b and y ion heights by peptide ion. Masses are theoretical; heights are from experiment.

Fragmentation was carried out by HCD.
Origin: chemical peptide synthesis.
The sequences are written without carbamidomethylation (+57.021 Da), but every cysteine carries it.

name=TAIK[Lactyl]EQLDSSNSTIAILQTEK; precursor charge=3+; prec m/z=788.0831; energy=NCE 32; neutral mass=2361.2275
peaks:
147.11; 170 y1,
173.09; 317 b2,
276.16; 73 y2,
286.18; 188 b3,
308.17; 11 b5++,
372.20; 18 b6++,
377.20; 326 y3,
428.74; 20 b7++,
458.28; 70 y8++,
486.29; 386 b4,
505.26; 300 y4,
529.77; 88 b9++,
552.32; 19 y10++,
609.34; 8 y11++,
615.33; 204 b5,
618.35; 512 y5,
630.31; 54 b11++,
673.83; 32 b12++,
724.35; 12 b13++,
731.43; 501 y6,
743.39; 253 b6,
780.89; 19 b14++,
802.47; 999 y7,
816.41; 60 b15++,
856.48; 164 b7,
872.95; 9 b16++,
874.46; 46 y16++,
915.55; 285 y8,
929.49; 2 b17++,
971.50; 59 b8,
993.52; 7 b18++,
1016.60; 65 y9,
1058.54; 2 b9,
1103.63; 28 y10

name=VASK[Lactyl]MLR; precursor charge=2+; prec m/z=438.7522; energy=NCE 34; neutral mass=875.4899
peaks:
171.11; 193 b2,
175.12; 351 y1,
258.14; 24 b3,
288.20; 80 y2,
310.18; 26 y4++,
353.70; 35 y5++,
389.22; 13 y6++,
419.24; 278 y3,
619.36; 170 y4,
706.39; 999 y5,
777.43; 710 y6

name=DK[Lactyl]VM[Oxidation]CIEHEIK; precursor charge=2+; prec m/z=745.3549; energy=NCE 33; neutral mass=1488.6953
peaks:
147.11; 222 y1,
260.20; 176 y2,
316.15; 999 b2,
415.22; 255 b3,
526.30; 264 y4,
562.25; 43 b4,
655.34; 161 y5,
687.84; 77 y10++,
768.43; 74 y6

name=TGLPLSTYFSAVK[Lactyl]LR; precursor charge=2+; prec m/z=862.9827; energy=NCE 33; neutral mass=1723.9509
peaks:
159.08; 257 b2,
175.12; 999 y1,
272.16; 280 b3,
288.20; 291 y2,
369.21; 163 b4,
482.30; 229 b5,
488.32; 133 y3,
587.39; 153 y4,
658.42; 150 y5,
745.46; 589 y6,
892.53; 642 y7,
1055.59; 373 y8,
1156.64; 317 y9,
1243.67; 609 y10,
1356.75; 191 y11

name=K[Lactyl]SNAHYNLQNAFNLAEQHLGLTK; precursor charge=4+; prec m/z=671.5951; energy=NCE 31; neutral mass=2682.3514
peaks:
147.11; 999 y1,
248.16; 257 y2,
288.16; 159 b2,
305.65; 114 b5++,
361.24; 21 y3,
387.18; 131 b6++,
418.27; 328 y4,
438.55; 41 b11+++,
444.20; 599 b7++,
463.26; 31 y8++,
473.24; 388 b4,
500.75; 244 b8++,
531.35; 88 y5,
555.32; 314 y10++,
563.28; 102 b14+++,
564.78; 248 b9++,
610.29; 187 b5,
612.34; 307 y11++,
621.80; 78 b10++,
657.32; 737 b11++,
668.41; 229 y6,
685.88; 319 y12++,
730.85; 32 b12++,
761.39; 81 y20+++,
778.41; 331 y14++,
787.87; 99 b13++,
796.47; 373 y7,
799.41; 374 y21+++,
887.40; 364 b7,
925.51; 321 y8,
996.55; 567 y9,
1000.48; 147 b8,
1109.63; 48 y10,
1313.62; 99 b11,
1370.74; 24 y12

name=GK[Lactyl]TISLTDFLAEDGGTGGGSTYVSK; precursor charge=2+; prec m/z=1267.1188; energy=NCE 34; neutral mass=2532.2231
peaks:
147.11; 155 y1,
234.14; 532 y2,
258.14; 839 b2,
333.21; 227 y3,
359.19; 999 b3,
496.28; 334 y4,
597.32; 146 y5,
798.40; 194 y8,
855.42; 226 y9,
956.47; 140 y10,
1070.51; 587 y12,
1185.54; 278 y13,
1314.58; 225 y14,
1385.62; 327 y15

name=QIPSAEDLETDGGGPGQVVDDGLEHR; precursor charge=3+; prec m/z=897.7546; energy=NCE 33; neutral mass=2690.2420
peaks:
175.12; 547 y1,
242.15; 327 b2,
312.18; 403 y2,
441.22; 192 y3,
470.73; 81 y8++,
554.30; 220 y4,
611.33; 764 y5,
661.33; 205 y12++,
689.84; 137 y13++,
726.35; 560 y6,
841.38; 794 y7,
854.90; 103 y17++,
940.45; 975 y8,
975.96; 123 y19++,
1039.52; 717 y9,
1177.03; 155 y23++,
1224.60; 127 y11,
1225.56; 999 y24++,
1321.65; 338 y12,
1378.67; 202 y13,
1492.71; 450 y15,
1607.74; 113 y16,
1708.79; 155 y17